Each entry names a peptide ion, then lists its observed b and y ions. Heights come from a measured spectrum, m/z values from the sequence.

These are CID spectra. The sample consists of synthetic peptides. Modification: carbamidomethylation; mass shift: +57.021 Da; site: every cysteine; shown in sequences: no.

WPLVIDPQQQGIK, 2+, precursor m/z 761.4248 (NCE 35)
[260.197, 0.3] y(2); [284.139, 2.2] b(2); [317.218, 1.6] y(3); [351.201, 0.4] y(6)^2
[397.223, 14.9] b(3); [399.727, 2.3] y(7)^2; [445.277, 3.3] y(4); [457.241, 0.4] y(8)^2
[496.292, 12.5] b(4); [513.783, 1.7] y(9)^2; [563.317, 0.2] y(10)^2; [573.336, 1.9] y(5)
[609.376, 13.1] b(5); [619.859, 1.8] y(11)^2; [668.385, 22.3] y(12)^2; [701.394, 1.0] y(6)
[724.403, 50.8] b(6); [798.447, 100.0] y(7); [913.474, 47.9] y(8); [949.514, 1.8] b(8)
[1026.558, 57.3] y(9); [1077.573, 2.4] b(9); [1125.626, 25.0] y(10); [1205.631, 2.6] b(10)
[1238.710, 15.5] y(11); [1262.653, 2.0] b(11); [1335.763, 3.0] y(12); [1375.737, 4.4] b(12)

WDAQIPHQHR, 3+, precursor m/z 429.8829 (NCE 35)
[175.119, 4.9] y(1); [289.151, 2.1] y(4)^2; [302.114, 14.4] b(2); [312.178, 2.0] y(2)
[337.678, 18.0] y(5)^2; [373.151, 4.1] b(3); [394.220, 13.8] y(6)^2; [440.236, 2.6] y(3)
[458.249, 8.9] y(7)^2; [493.768, 100.0] y(8)^2; [501.209, 1.9] b(4); [551.281, 89.1] y(9)^2
[557.265, 1.6] b(9)^2; [577.295, 2.0] y(4); [614.293, 1.8] b(5); [674.348, 5.9] y(5)
[711.346, 1.7] b(6); [787.432, 0.5] y(6)

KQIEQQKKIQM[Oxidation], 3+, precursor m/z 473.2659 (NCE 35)
[166.053, 11.0] y(1); [250.147, 0.1] b(4)^2; [257.161, 2.8] b(2); [294.112, 3.0] y(2)
[314.177, 2.1] b(5)^2; [332.197, 1.0] y(5)^2; [370.245, 4.6] b(3); [378.206, 1.3] b(6)^2
[396.226, 3.3] y(6)^2; [407.196, 3.4] y(3); [442.253, 3.0] b(7)^2; [460.255, 19.2] y(7)^2
[499.287, 10.2] b(4); [506.301, 2.3] b(8)^2; [524.776, 11.6] y(8)^2; [535.291, 12.8] y(4)
[562.843, 7.5] b(9)^2; [581.318, 74.6] y(9)^2; [626.872, 23.2] b(10)^2; [627.346, 34.8] b(5)
[645.348, 100.0] y(10)^2; [663.386, 9.0] y(5); [755.405, 3.0] b(6); [791.444, 1.6] y(6)
[883.500, 1.2] b(7); [919.503, 0.1] y(7); [1011.595, 0.2] b(8); [1048.546, 0.3] y(8)
[1124.679, 0.3] b(9)

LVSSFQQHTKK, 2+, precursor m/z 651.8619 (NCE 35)
[213.160, 8.8] b(2); [275.208, 4.9] y(2); [300.192, 4.0] b(3); [321.190, 0.3] y(5)^2
[376.255, 12.4] y(3); [385.219, 1.5] y(6)^2; [387.224, 1.5] b(4); [458.754, 3.3] y(7)^2
[464.238, 2.5] b(8)^2; [502.270, 19.8] y(8)^2; [513.314, 15.9] y(4); [534.292, 2.6] b(5)
[545.786, 100.0] y(9)^2; [578.809, 16.6] b(10)^2; [595.320, 15.7] y(10)^2; [641.373, 11.2] y(5)
[662.351, 2.4] b(6); [769.432, 17.3] y(6); [790.409, 5.3] b(7); [916.500, 18.2] y(7)
[927.468, 15.9] b(8); [1003.532, 12.2] y(8); [1028.516, 15.3] b(9); [1090.564, 52.9] y(9)
[1156.611, 16.0] b(10); [1189.632, 0.9] y(10)

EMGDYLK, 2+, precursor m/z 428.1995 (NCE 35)
[147.113, 41.5] y(1); [260.197, 40.6] y(2); [261.090, 6.1] b(2); [298.158, 1.4] y(5)^2
[363.678, 0.9] y(6)^2; [423.260, 53.9] y(3); [433.139, 0.1] b(4); [538.287, 7.7] y(4)
[595.309, 100.0] y(5); [596.202, 21.1] b(5); [709.286, 0.6] b(6); [726.349, 0.3] y(6)

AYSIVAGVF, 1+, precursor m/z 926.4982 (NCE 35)
[265.155, 0.1] y(2); [322.140, 0.3] b(3); [322.176, 0.3] y(3); [393.213, 0.7] y(4)
[435.224, 1.1] b(4); [492.282, 3.3] y(5); [534.292, 4.9] b(5); [605.329, 8.5] b(6)
[605.366, 8.5] y(6); [662.351, 18.6] b(7); [692.398, 1.4] y(7); [761.419, 100.0] b(8)
[855.461, 0.1] y(8)

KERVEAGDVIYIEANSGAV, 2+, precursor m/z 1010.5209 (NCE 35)
[333.177, 0.4] y(4); [414.246, 4.4] b(3); [447.220, 8.2] y(5); [492.759, 8.4] b(9)^2
[513.314, 9.2] b(4); [518.257, 10.6] y(6); [549.301, 2.5] b(10)^2; [630.833, 9.1] b(11)^2
[642.357, 14.5] b(5); [647.299, 13.7] y(7); [687.375, 4.5] b(12)^2; [713.394, 8.9] b(6)
[760.384, 29.5] y(8); [770.416, 10.7] b(7); [787.415, 15.6] b(14)^2; [844.436, 34.7] b(15)^2
[881.952, 11.4] y(17)^2; [885.442, 75.2] b(8); [887.952, 23.7] b(16)^2; [916.463, 27.0] b(17)^2
[923.447, 36.8] y(9); [946.473, 90.0] y(18)^2; [951.981, 100.0] b(18)^2; [984.511, 46.5] b(9)
[1036.531, 5.3] y(10); [1097.595, 91.1] b(10); [1135.599, 11.1] y(11); [1250.626, 1.6] y(12)
[1260.658, 48.5] b(11); [1307.648, 2.2] y(13); [1373.742, 72.1] b(12); [1378.685, 4.2] y(14)
[1502.785, 40.4] b(13); [1507.728, 0.7] y(15); [1573.822, 19.1] b(14); [1687.865, 1.7] b(15)
[1762.897, 1.4] y(17); [1774.897, 0.5] b(16); [1902.956, 0.4] b(18)

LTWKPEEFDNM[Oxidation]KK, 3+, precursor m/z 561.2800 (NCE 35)
[211.625, 3.8] y(3)^2; [215.139, 4.2] b(2); [265.160, 1.3] b(4)^2; [268.647, 3.9] y(4)^2
[275.208, 2.7] y(2); [326.160, 3.3] y(5)^2; [378.208, 1.9] b(6)^2; [399.694, 17.8] y(6)^2
[401.218, 3.5] b(3); [422.243, 5.1] y(3); [442.729, 5.9] b(7)^2; [464.216, 10.3] y(7)^2
[516.263, 15.1] b(8)^2; [528.737, 100.0] y(8)^2; [529.313, 100.0] b(4); [536.286, 15.7] y(4)
[577.263, 19.5] y(9)^2; [626.366, 2.8] b(5); [630.798, 4.7] b(10)^2; [641.311, 16.9] y(10)^2
[651.313, 8.7] y(5); [704.316, 4.5] b(11)^2; [734.350, 72.8] y(11)^2; [755.409, 4.0] b(6)
[768.364, 8.0] b(12)^2; [784.874, 24.9] y(12)^2; [884.451, 6.0] b(7); [927.424, 1.1] y(7)
[1031.520, 0.2] b(8); [1056.467, 0.4] y(8); [1146.547, 1.5] b(9); [1153.519, 8.4] y(9)
[1281.614, 0.1] y(10); [1407.625, 0.5] b(11)

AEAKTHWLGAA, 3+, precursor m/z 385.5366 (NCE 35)
[161.092, 1.2] y(2); [201.087, 3.0] b(2); [218.114, 0.2] y(3); [251.137, 0.1] b(5)^2
[272.124, 1.0] b(3); [319.666, 0.3] b(6)^2; [327.672, 0.6] y(6)^2; [331.198, 0.4] y(4)
[400.219, 0.1] b(4); [412.706, 0.5] b(7)^2; [442.243, 0.2] y(8)^2; [469.248, 1.7] b(8)^2
[477.761, 8.3] y(9)^2; [497.759, 10.5] b(9)^2; [501.267, 0.1] b(5); [517.277, 0.1] y(5)
[533.277, 100.0] b(10)^2; [542.283, 0.8] y(10)^2; [638.326, 0.1] b(6); [654.336, 0.1] y(6)
[755.383, 0.1] y(7); [824.405, 0.1] b(7); [937.489, 0.1] b(8)

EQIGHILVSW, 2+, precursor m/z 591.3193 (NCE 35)
[205.097, 27.6] y(1); [258.108, 2.9] b(2); [283.140, 0.1] b(5)^2; [292.129, 100.0] y(2)
[339.682, 0.2] b(6)^2; [371.193, 1.3] b(3); [391.198, 16.8] y(3); [396.224, 0.3] b(7)^2
[406.227, 0.1] y(7)^2; [428.214, 0.4] b(4); [445.758, 1.5] b(8)^2; [462.769, 1.9] y(8)^2
[489.274, 6.1] b(9)^2; [504.282, 4.2] y(4); [526.798, 0.6] y(9)^2; [565.273, 3.1] b(5)
[617.366, 1.9] y(5); [678.357, 5.3] b(6); [754.425, 0.9] y(6); [791.441, 21.9] b(7)
[811.446, 10.2] y(7); [890.509, 94.3] b(8); [924.530, 8.1] y(8); [977.541, 28.6] b(9)
[1052.589, 0.1] y(9)

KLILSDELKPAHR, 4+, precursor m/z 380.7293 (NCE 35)
[156.593, 0.7] y(2)^2; [175.119, 5.7] y(1); [178.139, 0.9] b(3)^2; [192.111, 0.3] y(3)^2
[234.681, 1.8] b(4)^2; [240.638, 19.2] y(4)^2; [241.154, 19.2] y(6)^3; [242.186, 16.1] b(2)
[278.197, 47.3] b(5)^2; [284.168, 10.7] y(7)^3; [304.685, 12.9] y(5)^2; [312.178, 8.4] y(2)
[322.510, 48.3] y(8)^3; [335.710, 2.6] b(6)^2; [351.521, 55.6] y(9)^3; [355.270, 40.3] b(3)
[361.227, 48.7] y(6)^2; [383.215, 0.5] y(3); [389.216, 6.2] y(10)^3; [400.232, 0.8] b(7)^2
[403.580, 1.6] b(11)^3; [425.748, 46.0] y(7)^2; [426.910, 22.0] y(11)^3; [449.266, 7.5] b(12)^3
[456.774, 13.1] b(8)^2; [464.605, 35.4] y(12)^3; [468.354, 43.1] b(4); [480.268, 29.0] y(4)
[483.262, 100.0] y(8)^2; [526.778, 89.6] y(9)^2; [555.386, 8.4] b(5); [569.348, 1.8] b(10)^2
[583.320, 68.4] y(10)^2; [604.866, 1.3] b(11)^2; [608.363, 1.5] y(5); [639.862, 6.0] y(11)^2
[670.413, 8.5] b(6); [673.396, 0.4] b(12)^2; [721.447, 0.3] y(6); [799.456, 2.9] b(7)
[912.540, 0.2] b(8)